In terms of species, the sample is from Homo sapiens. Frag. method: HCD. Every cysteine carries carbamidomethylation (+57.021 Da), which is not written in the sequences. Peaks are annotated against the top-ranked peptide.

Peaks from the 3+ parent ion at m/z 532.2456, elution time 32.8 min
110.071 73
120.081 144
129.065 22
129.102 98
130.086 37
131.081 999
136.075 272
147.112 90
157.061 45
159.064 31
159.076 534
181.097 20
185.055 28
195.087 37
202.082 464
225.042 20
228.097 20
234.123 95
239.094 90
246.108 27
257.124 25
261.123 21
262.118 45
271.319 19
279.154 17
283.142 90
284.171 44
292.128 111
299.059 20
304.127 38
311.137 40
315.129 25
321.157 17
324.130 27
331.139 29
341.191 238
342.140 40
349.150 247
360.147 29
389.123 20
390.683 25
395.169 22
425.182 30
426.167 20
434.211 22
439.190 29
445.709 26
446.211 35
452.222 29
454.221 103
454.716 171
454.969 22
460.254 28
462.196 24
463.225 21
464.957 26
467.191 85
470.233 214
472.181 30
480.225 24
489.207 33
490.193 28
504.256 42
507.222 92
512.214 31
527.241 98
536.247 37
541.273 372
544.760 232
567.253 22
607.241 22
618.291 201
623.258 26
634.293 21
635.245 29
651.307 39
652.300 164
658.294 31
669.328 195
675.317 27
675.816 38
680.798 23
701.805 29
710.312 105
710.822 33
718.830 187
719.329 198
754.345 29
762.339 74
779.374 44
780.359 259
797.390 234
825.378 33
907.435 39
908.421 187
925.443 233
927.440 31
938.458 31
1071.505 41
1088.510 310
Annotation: 147.112 [y1] | 284.171 [y2] | 341.191 [y3] | 470.233 [y4] | 541.273 [y5] | 669.328 [y6] | 797.390 [y7] | 925.443 [y8] | 463.225 [y8++] | 1088.510 [y9] | 544.760 [y9++] | 618.291 [y10++] | 675.317 [y11++] | 718.830 [y12++] | 754.345 [y13++] | 159.076 [b2] | 246.108 [b3] | 360.147 [b4] | 507.222 [b5] | 129.102 [y1-H2O] | 130.086 [y1-NH3] | 452.222 [y4-H2O] | 652.300 [y6-NH3] | 779.374 [y7-H2O] | 780.359 [y7-NH3] | 390.683 [y7-NH3++] | 907.435 [y8-H2O] | 908.421 [y8-NH3] | 454.221 [y8-H2O++] | 454.716 [y8-NH3++] | 536.247 [y9-NH3++] | 710.312 [y12-NH3++] | 228.097 [b3-H2O] | 342.140 [b4-H2O] | 489.207 [b5-H2O] | 490.193 [b5-NH3] | 131.081 [a2] | 195.087 [internal GH] | 202.082 [internal SN] | 234.123 [internal NF-CO] | 257.124 [internal QQ] | 262.118 [internal NF] | 283.142 [internal FY-CO] | 292.128 [internal YQ] | 311.137 [internal FY] | 324.130 [internal EGH] | 331.139 [internal SNF-H2O] | 349.150 [internal SNF] | 395.169 [internal AEGH] | 425.182 [internal NFY] | 512.214 [internal SNFY] | 567.253 [internal FYQQ] | 110.071 [imm(H)] | 120.081 [imm(F)] | 136.075 [imm(Y)] | 675.816 [y11++ isotope] | 719.329 [y12++ isotope]
Sequences that fit: {"SASNFYQQQAEGHK": "99%"}
Elemental formula: C68H99N21O24; Theoretical neutral mass: 1593.7172 Da; Intensity explained: 85%; Backbone bonds with an ion: 13 of 13; Source protein: Bridging integrator 2 (BIN2, Q9UBW5); Stretches of unproven order: none